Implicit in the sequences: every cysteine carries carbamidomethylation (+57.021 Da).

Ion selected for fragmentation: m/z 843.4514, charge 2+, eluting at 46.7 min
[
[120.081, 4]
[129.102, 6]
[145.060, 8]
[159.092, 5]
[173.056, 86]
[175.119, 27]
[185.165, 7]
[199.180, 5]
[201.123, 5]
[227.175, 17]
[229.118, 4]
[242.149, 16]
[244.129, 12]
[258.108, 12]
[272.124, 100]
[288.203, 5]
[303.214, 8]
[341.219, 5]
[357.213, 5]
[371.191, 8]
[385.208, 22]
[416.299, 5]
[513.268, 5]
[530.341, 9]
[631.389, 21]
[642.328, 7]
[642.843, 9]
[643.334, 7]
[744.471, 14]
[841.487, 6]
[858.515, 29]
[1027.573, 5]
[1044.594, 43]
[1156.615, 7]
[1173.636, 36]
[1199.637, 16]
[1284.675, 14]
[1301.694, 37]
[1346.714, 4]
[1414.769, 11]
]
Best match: [Carbamyl]-EVIQEWNLTNIKR
Estimated probability: 0.99
Other candidates: none
Mods: carbamylation on the N-terminus | Formula: C74H120N22O23 | Mass error: -0.8 ppm | Matched intensity: 86% | Bonds covered: 12 of 12 | Protein's organism: Homo sapiens | Precursor neutral mass: 1684.888 Da | Order taken from the database: none
Annotated peaks: 145.060 = a1, 159.092 = immonium W, 173.056 = b1, 175.119 = y1, 242.149 = IQ internal, 244.129 = a2, 258.108 = QE internal, 272.124 = b2, 303.214 = y2, 341.219 = VIQ internal, 357.213 = a3, 371.191 = IQE internal, 385.208 = b3, 416.299 = y3, 513.268 = b4, 530.341 = y4, 631.389 = y5, 642.843 = y10-NH3^2+, 744.471 = y6, 841.487 = y7-NH3, 858.515 = y7, 1027.573 = y8-NH3, 1044.594 = y8, 1156.615 = y9-NH3, 1173.636 = y9, 1284.675 = y10-NH3, 1301.694 = y10, 1414.769 = y11

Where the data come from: Organism of origin: Homo sapiens. Sample details: material: lung tissue; clinical group: lung squamous cell carcinoma tumor; method: label-free LC-MS/MS, Q Exactive, basic reversed-phase fractionation; fraction: bRPLC fraction 11. Proteins were proteolysed with trypsin. How were the ions fragmented? By HCD.